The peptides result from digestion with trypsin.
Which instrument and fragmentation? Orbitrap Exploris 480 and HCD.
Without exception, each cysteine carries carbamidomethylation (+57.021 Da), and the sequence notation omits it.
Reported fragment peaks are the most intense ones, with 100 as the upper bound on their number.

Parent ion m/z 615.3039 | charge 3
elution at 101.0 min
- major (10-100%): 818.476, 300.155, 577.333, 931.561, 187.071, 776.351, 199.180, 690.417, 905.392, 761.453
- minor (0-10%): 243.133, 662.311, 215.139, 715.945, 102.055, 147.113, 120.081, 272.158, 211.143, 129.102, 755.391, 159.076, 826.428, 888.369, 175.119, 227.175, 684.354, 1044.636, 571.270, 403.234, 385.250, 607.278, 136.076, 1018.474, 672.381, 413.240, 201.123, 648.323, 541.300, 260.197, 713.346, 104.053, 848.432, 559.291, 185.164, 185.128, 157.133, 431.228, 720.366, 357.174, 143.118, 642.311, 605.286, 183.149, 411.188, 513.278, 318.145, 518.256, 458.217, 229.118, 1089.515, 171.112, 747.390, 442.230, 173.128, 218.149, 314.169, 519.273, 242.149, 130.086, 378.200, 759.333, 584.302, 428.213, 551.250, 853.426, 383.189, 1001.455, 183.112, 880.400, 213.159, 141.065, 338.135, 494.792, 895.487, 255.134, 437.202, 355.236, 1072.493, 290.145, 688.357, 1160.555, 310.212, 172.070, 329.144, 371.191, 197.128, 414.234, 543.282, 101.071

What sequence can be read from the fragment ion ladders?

Precursor: m/z 615.3039; charge: 3+; neutral mass: 1842.890 Da.

Stepping through the y ions from the C-terminus, beginning from water plus a proton (19.018):
y1 175.119: +156.101 = R
y2 290.145: +115.026 = D
y3 403.234: +113.089 = L/I
y4 518.256: +115.022 = D
y5 605.286: +87.030 = S
y6 662.311: +57.025 = G
y7 776.351: +114.040 = N
y8 905.392: +129.041 = E
y9 1018.474: +113.082 = L/I
y10 1089.515: +71.041 = A
y11 1160.555: +71.040 = A
MH+ minus the last y ion: 683.34 = a gap that this step does not resolve

b series, reading in from the N-terminus, initial value a proton (1.007):
b2 243.133: +242.126 = perhaps E + L/I, or K + N (order unknown)
b3 314.169: +71.036 = A
b4 371.191: +57.022 = G
b5 442.230: +71.039 = A
b6 571.270: +129.040 = E
b7 684.354: +113.084 = L/I
b8 755.391: +71.037 = A
b9 826.428: +71.037 = A

Putting the steps together: <gap 242.126>AGAELAALENGSDLDR. This is not a full sequence. Each L may be isoleucine.

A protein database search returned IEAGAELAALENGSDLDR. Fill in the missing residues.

242.126 = IE (calculated 242.127)
The peptide's calculated mass is 1842.896 Da.

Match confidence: very strong, 99%
Peak labels:
mz,ion
776.351,y7
905.392,y8
243.133,b2
662.311,y6
215.139,a2
102.055,imm E
755.391,b8
826.428,b9
888.369,y8-NH3
175.119,y1
684.354,b7
571.270,b6
403.234,y3
1018.474,y9
605.286,y5
518.256,y4
1089.515,y10
442.230,b5
314.169,b3
1001.455,y9-NH3
1072.493,y10-NH3
290.145,y2
1160.555,y11
371.191,b4
414.234,a5
Probably co-isolated: GELIGALPGYLK/2 at m/z 615.86, with y1 147.113, b2 187.071, y2 260.197, b3 300.155, b4 413.240, b6 541.300, y5 577.333, y6 690.417, y7 761.453, y8 818.476, y9 931.561, y10 1044.636